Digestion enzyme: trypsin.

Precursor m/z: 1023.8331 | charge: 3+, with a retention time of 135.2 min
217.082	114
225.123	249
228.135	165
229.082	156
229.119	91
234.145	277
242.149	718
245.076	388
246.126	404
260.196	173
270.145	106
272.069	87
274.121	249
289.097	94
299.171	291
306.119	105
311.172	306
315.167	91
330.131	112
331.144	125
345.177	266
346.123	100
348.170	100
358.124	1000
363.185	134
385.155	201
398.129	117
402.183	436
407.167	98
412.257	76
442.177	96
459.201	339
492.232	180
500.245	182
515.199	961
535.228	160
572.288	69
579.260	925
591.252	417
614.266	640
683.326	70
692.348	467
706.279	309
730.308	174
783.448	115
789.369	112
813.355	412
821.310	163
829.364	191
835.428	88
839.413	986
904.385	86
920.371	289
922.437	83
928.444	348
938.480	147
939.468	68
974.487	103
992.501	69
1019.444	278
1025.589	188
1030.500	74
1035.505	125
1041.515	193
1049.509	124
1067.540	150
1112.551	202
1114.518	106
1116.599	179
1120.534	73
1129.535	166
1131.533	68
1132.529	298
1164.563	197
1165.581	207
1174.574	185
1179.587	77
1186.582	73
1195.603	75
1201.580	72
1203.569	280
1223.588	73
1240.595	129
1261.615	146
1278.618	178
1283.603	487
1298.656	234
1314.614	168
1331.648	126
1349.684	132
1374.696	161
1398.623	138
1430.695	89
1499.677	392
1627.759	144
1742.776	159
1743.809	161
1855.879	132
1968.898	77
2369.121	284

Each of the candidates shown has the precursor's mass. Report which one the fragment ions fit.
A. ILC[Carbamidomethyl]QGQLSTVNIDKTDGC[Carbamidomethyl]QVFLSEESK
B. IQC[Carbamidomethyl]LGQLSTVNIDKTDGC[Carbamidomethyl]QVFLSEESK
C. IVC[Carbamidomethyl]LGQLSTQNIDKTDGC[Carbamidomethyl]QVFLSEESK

B, that is, IQC[Carbamidomethyl]LGQLSTVNIDKTDGC[Carbamidomethyl]QVFLSEESK.

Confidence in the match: 0.99
Assigned peaks:
| m/z | ion |
|---|---|
| 225.123 | b2-NH3 |
| 234.145 | y2 |
| 242.149 | b2 |
| 299.171 | internal LGQ |
| 315.167 | internal TVN |
| 331.144 | internal C[Carbamidomethyl]LG |
| 345.177 | y3-H2O |
| 346.123 | internal SEE |
| 363.185 | y3 |
| 385.155 | b3-NH3 |
| 402.183 | b3 |
| 412.257 | internal LGQL |
| 459.201 | internal QC[Carbamidomethyl]LG |
| 492.232 | y4 |
| 572.288 | b5 |
| 579.260 | y5 |
| 683.326 | b6-NH3 |
| 692.348 | y6 |
| 839.413 | y7 |
| 928.444 | y16²⁺ |
| 938.480 | y8 |
| 1049.509 | y9-NH3 |
| 1120.534 | y20-NH3²⁺ |
| 1240.595 | y22-H2O²⁺ |
| 1283.603 | y11 |
| 1398.623 | y12 |
| 1499.677 | y13 |
| 1627.759 | y14 |
| 1742.776 | y15 |
| 1855.879 | y16 |